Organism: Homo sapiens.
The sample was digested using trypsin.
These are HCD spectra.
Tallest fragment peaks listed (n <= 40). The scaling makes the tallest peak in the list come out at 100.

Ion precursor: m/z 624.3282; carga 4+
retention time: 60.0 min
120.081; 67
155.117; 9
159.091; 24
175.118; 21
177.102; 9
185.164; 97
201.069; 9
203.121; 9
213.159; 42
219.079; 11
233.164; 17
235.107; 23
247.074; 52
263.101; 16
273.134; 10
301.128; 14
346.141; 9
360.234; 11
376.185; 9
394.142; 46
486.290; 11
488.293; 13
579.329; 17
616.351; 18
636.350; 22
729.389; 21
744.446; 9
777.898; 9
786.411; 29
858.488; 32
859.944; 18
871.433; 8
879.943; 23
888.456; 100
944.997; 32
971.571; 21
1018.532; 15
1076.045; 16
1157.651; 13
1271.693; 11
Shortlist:
#1 IVMDFLGFNWNWINKQQGKR - 0.99
Formula: C116H172N32O28S | Calculated monoisotopic mass: 2493.2740 Da | Mass error: +3.9 ppm | Protein match: Hypoxia-inducible factor 1-alpha inhibitor (HIF1AN, Q9NWT6) | Taxon: Homo sapiens | Observed mass: 2493.284 Da
Fragment assignments:
120.08 → immonium F
159.09 → immonium W
175.12 → y1
185.16 → a2
213.16 → b2
219.08 → MD-CO internal
235.11 → DF-CO internal
247.07 → MD internal
263.10 → DF internal
273.13 → NW-CO internal
301.13 → NW internal
346.14 → VMD internal
360.23 → y3
376.19 → DFL internal
394.14 → MDF internal
486.29 → y8++
488.29 → y4
579.33 → y9++
616.35 → y5
636.35 → y10++
729.39 → y11++
744.45 → y6
777.90 → y12-NH3++
786.41 → y12++
858.49 → y7
859.94 → y13++
879.94 → y14-NH3++
888.46 → y14++
945.00 → y15++
971.57 → y8
1018.53 → y16++
1076.05 → y17++
1157.65 → y9
1271.69 → y10